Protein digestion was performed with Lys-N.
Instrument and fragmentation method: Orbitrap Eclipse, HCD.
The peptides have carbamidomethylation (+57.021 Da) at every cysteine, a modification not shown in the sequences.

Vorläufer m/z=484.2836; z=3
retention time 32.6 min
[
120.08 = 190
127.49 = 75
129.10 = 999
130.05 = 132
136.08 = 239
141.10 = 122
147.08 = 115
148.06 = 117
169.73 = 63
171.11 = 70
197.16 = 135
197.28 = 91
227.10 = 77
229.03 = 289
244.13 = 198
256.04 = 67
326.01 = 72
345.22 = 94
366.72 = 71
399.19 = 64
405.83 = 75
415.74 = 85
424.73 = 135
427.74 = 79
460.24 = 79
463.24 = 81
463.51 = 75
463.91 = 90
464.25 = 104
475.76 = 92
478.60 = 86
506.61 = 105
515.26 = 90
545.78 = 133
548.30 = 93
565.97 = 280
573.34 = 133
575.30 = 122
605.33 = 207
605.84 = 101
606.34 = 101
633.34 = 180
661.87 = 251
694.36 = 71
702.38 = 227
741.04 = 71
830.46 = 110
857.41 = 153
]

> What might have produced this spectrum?
1. KLLEHKEIDGRL	0.99

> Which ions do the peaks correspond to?
661.87 (y11^2+), 702.38 (y6), 605.33 (y10^2+), 573.34 (y5), 830.46 (y7), 345.22 (y3), 475.76 (y8-17^2+), 478.60 (p-17^3+), 415.74 (y7^2+), 460.24 (y4), 366.72 (b6-17^2+)

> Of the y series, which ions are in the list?
y3, y4, y5, y6, y7, y10 and y11.